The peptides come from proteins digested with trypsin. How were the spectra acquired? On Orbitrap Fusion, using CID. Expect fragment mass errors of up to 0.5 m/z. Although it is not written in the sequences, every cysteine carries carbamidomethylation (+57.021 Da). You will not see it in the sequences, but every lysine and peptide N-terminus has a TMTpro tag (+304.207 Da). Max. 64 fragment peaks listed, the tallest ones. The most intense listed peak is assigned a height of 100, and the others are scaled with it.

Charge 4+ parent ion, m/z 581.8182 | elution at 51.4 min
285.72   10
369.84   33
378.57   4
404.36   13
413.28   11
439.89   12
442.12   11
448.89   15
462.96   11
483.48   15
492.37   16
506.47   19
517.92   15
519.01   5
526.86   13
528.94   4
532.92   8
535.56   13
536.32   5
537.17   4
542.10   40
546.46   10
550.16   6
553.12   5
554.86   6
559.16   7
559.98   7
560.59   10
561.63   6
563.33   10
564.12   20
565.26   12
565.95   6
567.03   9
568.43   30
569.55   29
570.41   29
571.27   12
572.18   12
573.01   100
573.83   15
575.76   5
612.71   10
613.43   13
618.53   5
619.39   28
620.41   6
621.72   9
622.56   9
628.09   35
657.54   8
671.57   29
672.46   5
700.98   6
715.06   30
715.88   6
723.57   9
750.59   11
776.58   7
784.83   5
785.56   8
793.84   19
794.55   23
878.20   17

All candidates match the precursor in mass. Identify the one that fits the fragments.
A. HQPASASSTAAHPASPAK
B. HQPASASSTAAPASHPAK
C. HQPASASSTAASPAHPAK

HQPASASSTAASPAHPAK, choice C. Series b and y, matched ions: 21 for A, 23 for B and 25 for C.

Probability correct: 99%
Interpreted peaks: 619.39 [y3], 462.96 [y6(2+)], 506.47 [y7(2+)], 628.09 [y10(2+)], 671.57 [y11(2+)], 715.06 [y12(2+)], 750.59 [y13(2+)], 793.84 [y14(2+)], 878.20 [y16(2+)], 570.41 [b2], 285.72 [b2(2+)], 369.84 [b4(2+)], 448.89 [b6(2+)], 492.37 [b7(2+)], 657.54 [b11(2+)], 700.98 [b12(2+)], 568.43 [y9-18(2+)], 542.10 [y8(2+) or a2], 571.27 [b2 13C], 620.41 [y3 13C]